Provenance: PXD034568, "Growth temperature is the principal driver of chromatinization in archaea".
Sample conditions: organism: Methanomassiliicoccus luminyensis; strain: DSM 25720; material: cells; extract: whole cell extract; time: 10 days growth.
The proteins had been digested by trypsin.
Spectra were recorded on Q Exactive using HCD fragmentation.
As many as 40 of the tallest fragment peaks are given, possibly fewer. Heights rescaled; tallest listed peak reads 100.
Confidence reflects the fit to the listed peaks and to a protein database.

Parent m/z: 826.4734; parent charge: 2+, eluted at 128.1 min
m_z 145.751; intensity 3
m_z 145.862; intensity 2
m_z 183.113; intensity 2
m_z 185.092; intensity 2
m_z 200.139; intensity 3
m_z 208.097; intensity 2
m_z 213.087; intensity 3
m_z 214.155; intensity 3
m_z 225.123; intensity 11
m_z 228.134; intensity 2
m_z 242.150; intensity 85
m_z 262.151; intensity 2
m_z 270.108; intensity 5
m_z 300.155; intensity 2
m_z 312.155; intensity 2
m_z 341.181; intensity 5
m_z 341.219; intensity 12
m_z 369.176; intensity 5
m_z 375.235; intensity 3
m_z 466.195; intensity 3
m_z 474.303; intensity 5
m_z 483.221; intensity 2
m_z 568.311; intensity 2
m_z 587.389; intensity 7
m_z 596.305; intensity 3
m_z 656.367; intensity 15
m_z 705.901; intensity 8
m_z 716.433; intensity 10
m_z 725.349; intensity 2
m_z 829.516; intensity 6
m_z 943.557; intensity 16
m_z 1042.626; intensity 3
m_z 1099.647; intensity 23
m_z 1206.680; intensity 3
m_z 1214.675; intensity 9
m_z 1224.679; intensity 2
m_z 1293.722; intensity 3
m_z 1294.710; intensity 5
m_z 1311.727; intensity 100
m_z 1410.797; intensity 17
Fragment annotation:
mz,ion
262.15,y2
375.24,y3
474.30,y4
587.39,y5
716.43,y6
829.52,y7
943.56,y8
1042.63,y9
1099.65,y10
1214.68,y11
1311.73,y12
656.37,y12^2+
1410.80,y13
705.90,y13^2+
242.15,b2
341.22,b3
1293.72,y12-H2O
1294.71,y12-NH3
225.12,b2-NH3
214.16,a2
185.09,PD-CO internal
200.14,QV-CO internal
213.09,PD internal
228.13,QV internal
270.11,PDG internal
312.16,VPD internal
369.18,VPDG internal
483.22,PDGVN internal
596.31,PDGVNI internal
Suggested sequence: IQVPDGVNIEIVLRS
Confidence: secure
Modified residues: none; Formula: C73H126N20O23; Theoretical neutral mass: 1650.9305 Da; Mass error: +1.1 ppm; Explained intensity: 93%; Backbone bonds with an ion: 12 of 14; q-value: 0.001; Measured neutral mass: 1650.932 Da; Stretches of unproven order: I1-Q2, R14-S15